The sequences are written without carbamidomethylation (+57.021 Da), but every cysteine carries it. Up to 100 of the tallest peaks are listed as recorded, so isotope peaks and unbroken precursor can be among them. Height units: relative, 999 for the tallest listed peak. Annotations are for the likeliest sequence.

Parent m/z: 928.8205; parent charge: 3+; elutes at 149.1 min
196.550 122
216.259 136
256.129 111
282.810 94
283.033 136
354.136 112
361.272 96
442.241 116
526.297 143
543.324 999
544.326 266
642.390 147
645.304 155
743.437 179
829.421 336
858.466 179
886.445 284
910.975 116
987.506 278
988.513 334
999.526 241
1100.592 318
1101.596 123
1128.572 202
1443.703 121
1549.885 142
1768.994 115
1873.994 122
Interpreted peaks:
- y5, 543.324
- y6, 642.390
- y7, 743.437
- y8, 858.466
- y9, 987.506
- y10, 1100.592
- b5, 645.304
- b7, 829.421
- b8, 886.445
- b9, 999.526
- b10, 1128.572
- b13, 1443.703
- y5-NH3, 526.297
- internal-PAS, 256.129
- y5 M+1, 544.326
- y9 M+1, 988.513
- y10 M+1, 1101.596
Top candidate: REMLDALGLESIDQLIEDTVPASIR
Estimated probability: 0.99
Modified residues: none
Mass error: +0.8 ppm
Intensity explained: 77%
Precursor neutral mass: 2783.440 Da
Stretches of unproven order: R1-D5, A6-L7, S11-D13, Q14-L15, P21-R25

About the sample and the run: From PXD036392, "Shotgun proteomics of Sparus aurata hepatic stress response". The specimen is from Sparus aurata. Digested with trypsin. Tandem mass spectra were obtained on Q Exactive.